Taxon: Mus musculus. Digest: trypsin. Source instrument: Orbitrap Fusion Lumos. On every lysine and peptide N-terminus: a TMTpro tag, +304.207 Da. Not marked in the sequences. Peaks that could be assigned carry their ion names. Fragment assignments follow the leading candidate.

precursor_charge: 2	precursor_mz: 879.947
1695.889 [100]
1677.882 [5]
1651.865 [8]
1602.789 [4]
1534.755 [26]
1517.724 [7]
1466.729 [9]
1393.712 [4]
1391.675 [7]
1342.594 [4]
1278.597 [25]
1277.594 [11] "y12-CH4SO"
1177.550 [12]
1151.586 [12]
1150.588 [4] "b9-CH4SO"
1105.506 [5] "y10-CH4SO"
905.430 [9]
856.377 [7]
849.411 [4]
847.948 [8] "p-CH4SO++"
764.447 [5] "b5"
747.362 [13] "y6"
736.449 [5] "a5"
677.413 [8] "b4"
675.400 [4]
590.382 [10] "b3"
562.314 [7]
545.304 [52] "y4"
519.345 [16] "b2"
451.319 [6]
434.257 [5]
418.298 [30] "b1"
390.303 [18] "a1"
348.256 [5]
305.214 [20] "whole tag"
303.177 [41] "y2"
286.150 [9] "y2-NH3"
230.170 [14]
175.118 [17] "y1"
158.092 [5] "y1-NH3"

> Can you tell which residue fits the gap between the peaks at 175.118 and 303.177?
The peaks are 128.059 apart, matching glutamine (Q) with residue mass 128.059.

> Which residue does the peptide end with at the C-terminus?
R, arginine.

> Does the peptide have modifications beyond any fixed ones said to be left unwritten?
The answer is yes: oxidation on M6.

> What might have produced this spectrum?
LTASSM[Oxidation]TSDLEQR [secure]

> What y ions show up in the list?
y1, y2, y4 and y6.

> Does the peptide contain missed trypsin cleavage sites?
Missed cleavages: none.

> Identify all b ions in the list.
b1, b2, b3, b4 and b5.

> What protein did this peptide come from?
Ciliary rootlet coiled-coil protein 2 (Crocc2, F6XLV1), residues 273 to 285.